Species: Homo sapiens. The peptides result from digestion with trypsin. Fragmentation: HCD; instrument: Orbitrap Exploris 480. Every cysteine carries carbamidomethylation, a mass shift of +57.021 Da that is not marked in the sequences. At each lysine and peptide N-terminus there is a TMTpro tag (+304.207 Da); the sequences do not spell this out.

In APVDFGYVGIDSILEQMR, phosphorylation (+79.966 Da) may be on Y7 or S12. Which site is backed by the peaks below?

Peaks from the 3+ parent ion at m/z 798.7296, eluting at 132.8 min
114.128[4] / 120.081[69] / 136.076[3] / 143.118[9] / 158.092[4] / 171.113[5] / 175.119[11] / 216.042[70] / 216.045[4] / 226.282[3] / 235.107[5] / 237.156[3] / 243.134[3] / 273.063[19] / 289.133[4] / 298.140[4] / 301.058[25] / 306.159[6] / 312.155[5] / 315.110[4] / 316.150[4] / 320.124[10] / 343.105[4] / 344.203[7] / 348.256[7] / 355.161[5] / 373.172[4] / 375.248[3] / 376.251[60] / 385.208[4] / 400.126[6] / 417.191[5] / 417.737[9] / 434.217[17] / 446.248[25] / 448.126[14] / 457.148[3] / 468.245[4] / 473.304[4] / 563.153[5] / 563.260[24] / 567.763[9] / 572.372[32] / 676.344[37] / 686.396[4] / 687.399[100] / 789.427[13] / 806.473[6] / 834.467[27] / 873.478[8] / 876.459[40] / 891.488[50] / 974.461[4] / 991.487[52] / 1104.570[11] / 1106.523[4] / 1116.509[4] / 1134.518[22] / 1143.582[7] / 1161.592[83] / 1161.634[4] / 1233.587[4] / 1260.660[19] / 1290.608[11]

It sits on Y7: APVDFGY(+79.97)VGIDSILEQMR. ion(s): y7 at 876.459, y8 at 991.487 and y10 at 1161.592 | fits: Y7 | does not fit: S12.

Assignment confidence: almost certain, 99%
Fragment assignments: {"120.08": "F immonium", "136.08": "Y immonium", "143.12": "int. GI-CO", "158.09": "y1-NH3", "171.11": "int. GI", "175.12": "y1", "216.04": "Y(ph) immonium", "243.13": "int. LE", "273.06": "int. GY(+79.97)-CO", "289.13": "y2-NH3", "298.14": "int. IDS-H2O", "301.06": "int. GY(+79.97)", "306.16": "y2", "312.16": "int. PVD", "315.11": "int. Y(+79.97)V-CO", "316.15": "int. IDS", "320.12": "int. DFG", "343.11": "int. Y(+79.97)V", "348.26": "a1", "373.17": "int. GIDS", "376.25": "b1", "385.21": "int. VGID", "400.13": "int. GY(+79.97)V", "417.19": "y3-NH3", "434.22": "y3", "448.13": "int. FGY(+79.97)", "457.15": "int. GY(+79.97)VG", "473.30": "b2", "563.15": "int. DFGY(+79.97)", "563.26": "y4", "572.37": "b3", "676.34": "y5", "687.40": "b4", "789.43": "y6", "806.47": "a5", "834.47": "b5", "873.48": "b6-H2O", "876.46": "y7", "891.49": "b6", "974.46": "y8-NH3", "991.49": "y8", "1104.57": "y9", "1106.52": "a7", "1116.51": "b7-H2O", "1134.52": "b7", "1143.58": "y10-H2O", "1161.59": "y10", "1233.59": "b8", "1260.66": "y11", "1290.61": "b9"}